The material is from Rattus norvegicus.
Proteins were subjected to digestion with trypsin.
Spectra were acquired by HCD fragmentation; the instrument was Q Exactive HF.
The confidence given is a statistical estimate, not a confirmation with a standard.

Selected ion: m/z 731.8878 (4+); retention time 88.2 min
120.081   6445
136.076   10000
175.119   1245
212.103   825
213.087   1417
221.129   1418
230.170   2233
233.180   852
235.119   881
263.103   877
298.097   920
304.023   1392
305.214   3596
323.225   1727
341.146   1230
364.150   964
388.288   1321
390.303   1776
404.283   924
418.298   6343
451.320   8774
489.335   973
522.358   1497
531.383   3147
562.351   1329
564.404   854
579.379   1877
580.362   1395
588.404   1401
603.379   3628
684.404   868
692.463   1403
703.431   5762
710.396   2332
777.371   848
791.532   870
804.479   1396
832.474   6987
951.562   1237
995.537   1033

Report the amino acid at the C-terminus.
It is lysine (K).

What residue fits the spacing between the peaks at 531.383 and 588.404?
Measured gap 57.021 versus residue mass 57.021: a match to glycine (G).

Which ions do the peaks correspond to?
- 451.320: y1 +K(+304.21)
- 579.379: y2 +Q
- 692.463: y3 +I
- 791.532: y4 +V
- 951.562: y5 +C(+57.02)
- 710.396: y9(2+)
- 418.298: b1 +(+304.21)-L
- 531.383: b2 +L
- 588.404: b3 +G
- 703.431: b4 +D
- 832.474: b5 +E
- 995.537: b6 +Y
- 562.351: y2-NH3
- 390.303: a1
- 804.479: a5
- 235.119: int PH
- 263.103: int FD
- 298.097: int HC(+57.02)
- 364.150: int TFD
- 120.081: F immonium
- 136.076: Y immonium
- 305.214: intact tag

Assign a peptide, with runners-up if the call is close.
(+304.21)-LLGDEYTFDFPPHHC(+57.02)VIQK(+304.21), 0.99

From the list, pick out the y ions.
y1, y2, y3, y4, y5 and y9.

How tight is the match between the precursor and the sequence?
The theoretical value, m/z 731.8870, yields a relative error of +1.1 ppm.